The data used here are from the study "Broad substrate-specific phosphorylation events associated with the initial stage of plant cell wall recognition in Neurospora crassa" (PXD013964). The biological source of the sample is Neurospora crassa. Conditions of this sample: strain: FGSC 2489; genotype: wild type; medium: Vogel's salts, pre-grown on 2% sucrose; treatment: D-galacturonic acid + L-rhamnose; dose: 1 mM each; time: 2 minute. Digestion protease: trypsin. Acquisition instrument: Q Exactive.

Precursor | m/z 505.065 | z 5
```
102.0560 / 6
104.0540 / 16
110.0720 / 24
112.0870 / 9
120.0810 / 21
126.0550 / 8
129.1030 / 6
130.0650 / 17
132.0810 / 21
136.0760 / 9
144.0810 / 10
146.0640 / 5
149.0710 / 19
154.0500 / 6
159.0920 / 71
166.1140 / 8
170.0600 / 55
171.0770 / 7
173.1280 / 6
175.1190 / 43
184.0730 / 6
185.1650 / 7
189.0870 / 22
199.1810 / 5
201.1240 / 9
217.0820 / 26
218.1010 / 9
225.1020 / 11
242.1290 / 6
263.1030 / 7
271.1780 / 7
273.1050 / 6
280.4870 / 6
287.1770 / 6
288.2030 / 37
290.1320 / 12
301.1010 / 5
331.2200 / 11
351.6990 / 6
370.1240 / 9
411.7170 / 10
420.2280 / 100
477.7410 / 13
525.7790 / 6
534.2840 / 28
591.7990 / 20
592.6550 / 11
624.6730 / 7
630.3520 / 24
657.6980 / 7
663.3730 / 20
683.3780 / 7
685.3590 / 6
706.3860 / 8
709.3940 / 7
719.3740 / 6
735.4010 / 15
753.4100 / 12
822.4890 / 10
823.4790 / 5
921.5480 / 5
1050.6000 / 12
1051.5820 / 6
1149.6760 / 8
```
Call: WMSEVLNRPLIDLDHELERR - firm, 99%
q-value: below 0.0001
From protein: Pentafunctional AROM polypeptide (aro-1, Q8X071)
Precursor neutral mass: 2520.289 Da
Annotation: 102.0560 = imm. E | 104.0540 = imm. M | 110.0720 = imm. H | 112.0870 = imm. R-NH3 | 159.0920 = imm. W | 166.1140 = y2²⁺ | 175.1190 = y1 | 189.0870 = internal SE-CO | 217.0820 = internal SE | 280.4870 = y6³⁺ | 287.1770 = y4²⁺ | 290.1320 = a2 | 331.2200 = y2 | 351.6990 = y5²⁺ | 411.7170 = y6-NH3²⁺ | 420.2280 = y6²⁺ | 477.7410 = y7²⁺ | 534.2840 = y8²⁺ | 591.7990 = y9²⁺ | 592.6550 = y14³⁺ | 630.3520 = y15³⁺ | 663.3730 = y16³⁺ | 685.3590 = y5-NH3 | 706.3860 = y17³⁺ | 735.4010 = y18³⁺ | 753.4100 = y12²⁺